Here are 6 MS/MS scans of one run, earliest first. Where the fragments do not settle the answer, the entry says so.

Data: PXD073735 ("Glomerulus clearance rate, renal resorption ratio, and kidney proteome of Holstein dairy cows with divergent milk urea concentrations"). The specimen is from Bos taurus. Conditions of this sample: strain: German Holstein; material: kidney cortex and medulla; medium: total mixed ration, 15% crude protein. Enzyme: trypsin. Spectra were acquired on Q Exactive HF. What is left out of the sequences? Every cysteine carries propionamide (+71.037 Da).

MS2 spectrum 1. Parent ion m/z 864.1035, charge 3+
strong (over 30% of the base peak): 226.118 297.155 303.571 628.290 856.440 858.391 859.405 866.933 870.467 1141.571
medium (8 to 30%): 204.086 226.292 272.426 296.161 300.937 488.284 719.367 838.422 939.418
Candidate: TPTSASTPIPPTPQAPCPAVDAEIR selected as M+2
Conf.: weak
Assigned peaks: [(226.118, "internal PQ"), (296.161, "internal PPT"), (297.155, "internal PQA"), (488.284, "y4"), (628.290, "b7-H2O"), (719.367, "y13²⁺"), (838.422, "b9-H2O"), (856.440, "b9"), (866.933, "y16²⁺"), (870.467, "y8"), (1141.571, "y10")]

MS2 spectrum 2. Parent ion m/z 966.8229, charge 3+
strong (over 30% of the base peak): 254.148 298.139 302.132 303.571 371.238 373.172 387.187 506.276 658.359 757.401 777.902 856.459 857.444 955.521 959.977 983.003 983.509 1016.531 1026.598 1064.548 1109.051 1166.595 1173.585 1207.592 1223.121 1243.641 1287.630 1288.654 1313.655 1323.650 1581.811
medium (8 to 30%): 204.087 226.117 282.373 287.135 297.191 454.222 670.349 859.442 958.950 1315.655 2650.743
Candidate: not identified

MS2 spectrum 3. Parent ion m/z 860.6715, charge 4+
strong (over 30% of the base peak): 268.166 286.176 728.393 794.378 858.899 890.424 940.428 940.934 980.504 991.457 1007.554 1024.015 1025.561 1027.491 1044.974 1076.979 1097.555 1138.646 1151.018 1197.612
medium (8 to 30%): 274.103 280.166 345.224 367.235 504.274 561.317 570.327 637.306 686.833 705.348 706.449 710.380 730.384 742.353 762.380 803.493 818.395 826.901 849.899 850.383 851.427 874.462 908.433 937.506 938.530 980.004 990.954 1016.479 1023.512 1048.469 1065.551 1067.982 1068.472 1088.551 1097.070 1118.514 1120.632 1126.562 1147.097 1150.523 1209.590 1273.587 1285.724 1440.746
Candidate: KELQAGTPLSLFGDTYESQVM[Oxidation]VHGQGSSEGLR selected as M+2
Conf.: very strong
Monoisotopic mass: 3436.6569 Da
Share of listed intensity explained: 65%
Organism: Bos taurus
Assigned peaks: [(274.103, "internal GDT"), (345.224, "y3"), (504.274, "b10-H2O²⁺"), (561.317, "b11-NH3²⁺"), (570.327, "b5"), (637.306, "y12²⁺"), (686.833, "y13²⁺"), (705.348, "y7"), (710.380, "b7-H2O"), (728.393, "b7"), (742.353, "y14-NH3²⁺"), (762.380, "y15-CH4SO²⁺"), (794.378, "y15²⁺"), (826.901, "y16-CH4SO²⁺"), (849.899, "y16-H2O²⁺"), (850.383, "y16-NH3²⁺"), (858.899, "y16²⁺"), (890.424, "y9"), (908.433, "y17-CH4SO²⁺"), (938.530, "b9"), (940.428, "y17²⁺"), (940.934, "y17²⁺+i"), (990.954, "y18²⁺"), (991.457, "y18²⁺+i"), (1007.554, "b10-H2O"), (1025.561, "b10"), (1027.491, "y10"), (1048.469, "y19²⁺"), (1067.982, "y20-H2O²⁺"), (1068.472, "y20-NH3²⁺"), (1076.979, "y20²⁺"), (1118.514, "y21-CH4SO²⁺"), (1120.632, "b11-H2O"), (1126.562, "y11"), (1138.646, "b11"), (1150.523, "y21²⁺"), (1151.018, "y21²⁺+i"), (1209.590, "y12-CH4SO"), (1273.587, "y12"), (1285.724, "b12"), (1440.746, "b14-NH3")]

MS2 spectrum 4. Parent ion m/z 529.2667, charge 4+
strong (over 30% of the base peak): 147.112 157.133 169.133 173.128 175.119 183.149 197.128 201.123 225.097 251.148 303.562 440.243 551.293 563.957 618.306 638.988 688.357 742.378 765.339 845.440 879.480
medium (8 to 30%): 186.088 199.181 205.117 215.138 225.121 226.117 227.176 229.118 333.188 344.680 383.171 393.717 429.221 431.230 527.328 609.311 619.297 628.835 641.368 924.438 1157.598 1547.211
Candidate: HIFYGM[Oxidation]IADGIHTNPAALR selected as M+1
Conf.: strong
Monoisotopic mass: 2112.0575 Da
Share of listed intensity explained: 28%
Organism: Bos taurus
Assigned peaks: [(175.119, "y1"), (251.148, "b2"), (383.171, "b6²⁺"), (431.230, "y8-H2O²⁺"), (440.243, "y8²⁺"), (527.328, "y5"), (609.311, "y12-H2O²⁺"), (618.306, "b5"), (641.368, "y6"), (765.339, "b6"), (879.480, "y8")]

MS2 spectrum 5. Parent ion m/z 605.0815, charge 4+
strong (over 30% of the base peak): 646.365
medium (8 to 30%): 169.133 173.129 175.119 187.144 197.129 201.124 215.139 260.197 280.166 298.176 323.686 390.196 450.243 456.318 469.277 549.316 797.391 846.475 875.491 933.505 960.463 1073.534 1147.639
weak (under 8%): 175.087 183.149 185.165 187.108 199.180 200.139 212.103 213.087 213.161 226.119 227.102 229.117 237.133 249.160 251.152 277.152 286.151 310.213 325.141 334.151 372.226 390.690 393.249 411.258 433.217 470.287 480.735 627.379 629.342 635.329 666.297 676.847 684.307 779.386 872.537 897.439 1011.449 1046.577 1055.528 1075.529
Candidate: YHGPQTLYLPVTLSSIPVFQR selected as M+1
Conf.: very strong
Monoisotopic mass: 2415.2951 Da
Share of listed intensity explained: 76%
Organism: Bos taurus
Assigned peaks: [(169.133, "internal PV-CO"), (173.129, "internal VT-CO"), (175.119, "y1"), (187.144, "internal TL-CO"), (197.129, "internal PV"), (201.124, "internal VT"), (215.139, "internal TL"), (226.119, "internal PQ"), (249.160, "internal LY-CO"), (277.152, "internal LY"), (280.166, "internal PVT-H2O"), (286.151, "y2-NH3"), (298.176, "internal PVT"), (310.213, "internal LPV"), (323.686, "y5²⁺"), (334.151, "b6-NH3²⁺"), (390.196, "b7-H2O²⁺"), (390.690, "b7-NH3²⁺"), (411.258, "internal LPVT"), (433.217, "y3-NH3"), (450.243, "y3"), (480.735, "b8²⁺"), (549.316, "y4"), (629.342, "y5-NH3"), (635.329, "b11²⁺"), (646.365, "y5"), (666.297, "b6-H2O"), (676.847, "b12-H2O²⁺"), (684.307, "b6"), (779.386, "b7-H2O"), (797.391, "b7"), (846.475, "y7"), (933.505, "y8"), (960.463, "b8"), (1055.528, "b9-H2O"), (1073.534, "b9"), (1147.639, "y10")]

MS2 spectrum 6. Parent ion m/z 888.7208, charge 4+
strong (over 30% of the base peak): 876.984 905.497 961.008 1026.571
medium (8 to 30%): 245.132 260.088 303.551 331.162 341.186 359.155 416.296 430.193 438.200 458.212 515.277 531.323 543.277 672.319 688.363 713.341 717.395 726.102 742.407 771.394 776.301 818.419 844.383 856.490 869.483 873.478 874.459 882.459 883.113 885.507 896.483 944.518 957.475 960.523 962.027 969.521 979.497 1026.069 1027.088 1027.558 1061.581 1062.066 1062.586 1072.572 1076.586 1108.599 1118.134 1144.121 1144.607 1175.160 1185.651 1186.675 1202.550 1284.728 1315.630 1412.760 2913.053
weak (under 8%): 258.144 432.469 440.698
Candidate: GSDVALEVMDNALLALQGPTAAQVLQAGVADDLRK selected as M+2
Conf.: very strong
Monoisotopic mass: 3548.8508 Da
Share of listed intensity explained: 62%
Organism: Bos taurus
Assigned peaks: [(260.088, "b3"), (331.162, "a4"), (359.155, "b4"), (416.296, "y3"), (430.193, "b5"), (531.323, "y4"), (543.277, "b6"), (672.319, "b7"), (717.395, "y6"), (742.407, "y14²⁺"), (771.394, "b8"), (873.478, "y8"), (876.984, "y17²⁺"), (896.483, "y18-H2O²⁺"), (905.497, "y18²⁺"), (944.518, "y9"), (960.523, "y19-H2O²⁺"), (961.008, "y19-NH3²⁺"), (969.521, "y19²⁺"), (1026.069, "y20²⁺"), (1026.571, "y20²⁺+i"), (1061.581, "y21²⁺"), (1072.572, "y10"), (1118.134, "y22²⁺"), (1185.651, "y11"), (1202.550, "b12"), (1284.728, "y12"), (1315.630, "b13"), (1412.760, "y13")]